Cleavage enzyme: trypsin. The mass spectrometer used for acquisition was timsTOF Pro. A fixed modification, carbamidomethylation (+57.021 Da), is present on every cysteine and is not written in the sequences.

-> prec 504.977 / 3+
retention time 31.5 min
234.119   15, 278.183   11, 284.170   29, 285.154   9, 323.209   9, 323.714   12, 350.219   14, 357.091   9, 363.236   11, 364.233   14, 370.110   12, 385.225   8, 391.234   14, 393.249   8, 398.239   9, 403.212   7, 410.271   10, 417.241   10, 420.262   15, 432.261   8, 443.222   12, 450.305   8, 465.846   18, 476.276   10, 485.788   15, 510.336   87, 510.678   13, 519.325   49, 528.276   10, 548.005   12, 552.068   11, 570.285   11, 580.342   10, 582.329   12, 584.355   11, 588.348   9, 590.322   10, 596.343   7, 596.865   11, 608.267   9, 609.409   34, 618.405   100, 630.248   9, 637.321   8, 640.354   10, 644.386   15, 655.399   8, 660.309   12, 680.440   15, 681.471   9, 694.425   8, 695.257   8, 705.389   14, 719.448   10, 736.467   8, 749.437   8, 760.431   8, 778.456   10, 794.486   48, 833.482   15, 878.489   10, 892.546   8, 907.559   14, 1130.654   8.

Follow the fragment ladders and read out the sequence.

In neutral form, the 3+ precursor at m/z 504.977 has a mass of 1511.909 Da.

Series: y; read from: C-terminus; start: water plus a proton (19.018):
y2 284.170: +265.152 = maybe H + K; order not shown
y4 510.336: +226.166 = possibly L/I + L/I
y5 609.409: +99.073 = V
y6 680.440: +71.031 = A
y7 794.486: +114.046 = N
The gap from the last y ion to the whole peptide (MH+) is 718.43, which corresponds to a gap that this step does not resolve

b series, N-terminal residue first, counted from a proton (1.007):
b? 323.209: +322.202 = a gap that this step does not resolve
b? 420.262: +97.053 = P
b? 519.325: +99.063 = V
b? 618.405: +99.080 = V
b? 719.448: +101.043 = T
b? 833.482: +114.034 = N

Together the steps give (322.202 Da)PVVTNAV(226.166 Da)(265.152 Da), with each open stretch written as its mass.

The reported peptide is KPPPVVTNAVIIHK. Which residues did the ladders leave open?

The gap of 322.202 is KPP, calculated 322.200.
The gap of 226.166 is II, calculated 226.168.
The gap of 265.152 is HK, calculated 265.154.
Total: 1511.919 Da calculated, 1511.909 Da from the precursor.

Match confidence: secure
Ions assigned:
b6: 618.41
y4: 510.34
b5: 519.33
y7: 794.49
y5: 609.41
y2: 284.17
b8: 833.48
b4: 420.26
y12++: 644.39
y6: 680.44
internal-PPPV: 391.23
internal-IIH: 364.23
b8++: 417.24
b7: 719.45
internal-NAVI: 398.24
internal-NAV: 285.15
b3: 323.21
internal-PPVV: 393.25